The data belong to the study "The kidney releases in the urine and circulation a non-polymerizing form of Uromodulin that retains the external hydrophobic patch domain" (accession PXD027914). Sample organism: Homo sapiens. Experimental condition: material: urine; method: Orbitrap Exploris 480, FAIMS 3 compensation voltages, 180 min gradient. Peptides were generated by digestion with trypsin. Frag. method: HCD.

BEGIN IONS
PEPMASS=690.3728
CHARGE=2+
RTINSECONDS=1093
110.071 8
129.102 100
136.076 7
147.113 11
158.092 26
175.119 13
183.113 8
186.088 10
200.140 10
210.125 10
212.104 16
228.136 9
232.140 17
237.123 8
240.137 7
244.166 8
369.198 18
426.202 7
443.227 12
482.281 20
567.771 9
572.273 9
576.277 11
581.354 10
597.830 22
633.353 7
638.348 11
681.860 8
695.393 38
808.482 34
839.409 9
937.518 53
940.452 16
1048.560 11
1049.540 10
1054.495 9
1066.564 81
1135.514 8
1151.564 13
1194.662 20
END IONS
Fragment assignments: Imm-H 110.071 | a2 158.092 | y1 175.119 | b2 186.088 | int(AK) 200.140 | int(IN) 228.136 | y2 232.140 | y3 369.198 | b4-NH3 426.202 | b4 443.227 | y4 482.281 | b5 572.273 | y5 581.354 | y10++ 597.830 | y11++ 633.353 | parent-NH3++ 681.860 | y6 695.393 | y7 808.482 | y8 937.518 | y9-H2O 1048.560 | y9-NH3 1049.540 | y9 1066.564 | y10 1194.662
Match: NAKEEINVLHGR (prob. 0.99)
Theoretical neutral mass: 1378.7317 Da
From protein: Fibroleukin (FGL2, Q14314)
Protein's organism: Homo sapiens
Precursor neutral mass: 1378.731 Da
Order taken from the database: none